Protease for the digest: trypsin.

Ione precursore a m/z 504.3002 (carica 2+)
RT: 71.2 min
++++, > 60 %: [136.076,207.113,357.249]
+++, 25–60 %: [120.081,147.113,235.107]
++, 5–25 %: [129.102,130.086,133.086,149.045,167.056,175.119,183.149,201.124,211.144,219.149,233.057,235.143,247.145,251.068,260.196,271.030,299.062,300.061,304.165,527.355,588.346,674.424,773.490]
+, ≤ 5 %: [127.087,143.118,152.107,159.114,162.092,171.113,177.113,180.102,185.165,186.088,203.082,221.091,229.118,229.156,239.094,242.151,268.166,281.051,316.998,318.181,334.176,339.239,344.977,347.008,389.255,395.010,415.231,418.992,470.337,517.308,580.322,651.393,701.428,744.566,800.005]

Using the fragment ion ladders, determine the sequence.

The 2+ precursor ion, m/z 504.3002, has neutral mass 1006.586 Da.

y series, C-terminal residue first, counted from water plus a proton (19.018):
y1 147.113: +128.095 = K
y2 260.196: +113.083 = L/I
y3 357.249: +97.053 = P
y4 470.337: +113.088 = L/I
y5 527.355: +57.018 = G
y6 674.424: +147.069 = F
y7 773.490: +99.066 = V
Step from the final y ion to the whole peptide (MH+): 234.10 = perhaps A + Y, or F + S, or H + P (order unknown)

b ladder, starting at 1.007 for a proton, read from the N-terminus:
b2 235.107: +234.100 = perhaps A + Y, or F + S, or H + P (order unknown)
b3 334.176: +99.069 = V

What the steps support is [gap 234.100]VFGLPLK; they leave the rest open. L = Leu or Ile.

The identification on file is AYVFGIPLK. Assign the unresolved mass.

The gap of 234.100 is AY, calculated 234.100.
The peptide's calculated mass is 1006.585 Da.

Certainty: very strong
Peak assignments: 147.113: y1 | 260.196: y2 | 357.249: y3 | 470.337: y4 | 527.355: y5 | 674.424: y6 | 773.490: y7 | 235.107: b2 | 334.176: b3 | 129.102: y1-H2O | 130.086: y1-NH3 | 339.239: y3-H2O | 207.113: a2 | 143.118: int GI-CO | 171.113: int GI | 183.149: int IP-CO | 211.144: int IP | 219.149: int VF-CO | 247.145: int VF | 268.166: int GIP | 304.165: int VFG | 318.181: int FGI | 415.231: int FGIP | 120.081: imm(F) | 136.076: imm(Y)